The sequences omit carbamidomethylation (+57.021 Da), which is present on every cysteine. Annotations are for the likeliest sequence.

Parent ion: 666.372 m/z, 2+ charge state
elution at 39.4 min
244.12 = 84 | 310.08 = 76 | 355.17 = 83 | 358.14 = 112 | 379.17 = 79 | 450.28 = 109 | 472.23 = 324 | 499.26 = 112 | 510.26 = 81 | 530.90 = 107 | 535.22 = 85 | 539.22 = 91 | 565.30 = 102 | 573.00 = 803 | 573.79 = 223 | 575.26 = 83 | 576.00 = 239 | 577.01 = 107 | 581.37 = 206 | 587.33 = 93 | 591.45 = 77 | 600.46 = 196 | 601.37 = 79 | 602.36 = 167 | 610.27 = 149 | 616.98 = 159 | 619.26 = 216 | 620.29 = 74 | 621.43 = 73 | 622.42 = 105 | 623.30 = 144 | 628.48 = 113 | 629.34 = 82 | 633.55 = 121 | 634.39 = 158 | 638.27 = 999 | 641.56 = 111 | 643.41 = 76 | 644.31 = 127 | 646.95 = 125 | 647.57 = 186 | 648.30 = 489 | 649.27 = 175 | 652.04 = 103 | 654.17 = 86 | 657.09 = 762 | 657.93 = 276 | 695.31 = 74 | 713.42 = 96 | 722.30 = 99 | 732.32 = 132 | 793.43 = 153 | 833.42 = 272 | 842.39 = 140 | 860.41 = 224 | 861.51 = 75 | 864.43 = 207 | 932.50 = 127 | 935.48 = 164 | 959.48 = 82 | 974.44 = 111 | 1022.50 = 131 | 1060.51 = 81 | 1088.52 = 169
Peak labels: 638.27: y11++, 657.09: prec-H2O++, 472.23: y4, 833.42: y7, 860.41: b8, 619.26: y5, 842.39: b8-H2O, 732.32: y6, 932.50: y8, 499.26: b5, 358.14: y3, 974.44: b9, 530.90: y9++, 713.42: b7, 587.33: y10++, 244.12: a3 or y2-NH3, 1060.51: y9, 861.51: b8 13C, 620.29: y5 13C, 695.31: b7-H2O
Possible identities:
#1 GTIQVTLFNPNK (very strong, 99%)
Modifications: none
Calculated monoisotopic mass: 1330.7245 Da
Bond coverage: 9 of 11
Measured neutral mass: 1330.729 Da
Order taken from the database: P10-K12

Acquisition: Experimental condition: run type: standard; material: synthetic tryptic peptide pool. For these measurements the instrument was Orbitrap Fusion ETD and fragmentation was done by CID. Low-resolution MS/MS; allow 0.5 m/z on fragment masses. The peptides are synthetic standards.